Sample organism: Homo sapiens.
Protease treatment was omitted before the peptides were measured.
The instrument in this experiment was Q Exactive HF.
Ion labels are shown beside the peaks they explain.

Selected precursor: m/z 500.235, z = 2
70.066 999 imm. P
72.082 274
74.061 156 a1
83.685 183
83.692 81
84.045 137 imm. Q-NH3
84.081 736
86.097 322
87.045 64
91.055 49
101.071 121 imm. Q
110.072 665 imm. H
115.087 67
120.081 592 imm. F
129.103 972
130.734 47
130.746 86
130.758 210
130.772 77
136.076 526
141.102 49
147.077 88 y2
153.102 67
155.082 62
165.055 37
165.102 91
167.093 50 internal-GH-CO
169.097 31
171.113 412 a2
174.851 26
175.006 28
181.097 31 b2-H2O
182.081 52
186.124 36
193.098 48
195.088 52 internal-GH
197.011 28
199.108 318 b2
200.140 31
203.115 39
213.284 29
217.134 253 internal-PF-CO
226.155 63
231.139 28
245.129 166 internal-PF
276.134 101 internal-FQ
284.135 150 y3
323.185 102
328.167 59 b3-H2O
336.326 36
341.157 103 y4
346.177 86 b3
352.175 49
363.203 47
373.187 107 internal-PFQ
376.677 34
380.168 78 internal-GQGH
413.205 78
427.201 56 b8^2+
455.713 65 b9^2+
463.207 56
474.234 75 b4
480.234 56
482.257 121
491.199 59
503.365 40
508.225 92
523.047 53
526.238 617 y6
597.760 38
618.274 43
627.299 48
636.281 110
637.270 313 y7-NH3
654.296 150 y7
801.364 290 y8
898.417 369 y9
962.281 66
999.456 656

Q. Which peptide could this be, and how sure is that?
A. TPFQGQGHGA (near certain)

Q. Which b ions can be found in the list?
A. b2, b3, b4, b8 and b9.

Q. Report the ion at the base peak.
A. Assignment for m/z 70.066: imm. P, i.e. the immonium ion of proline.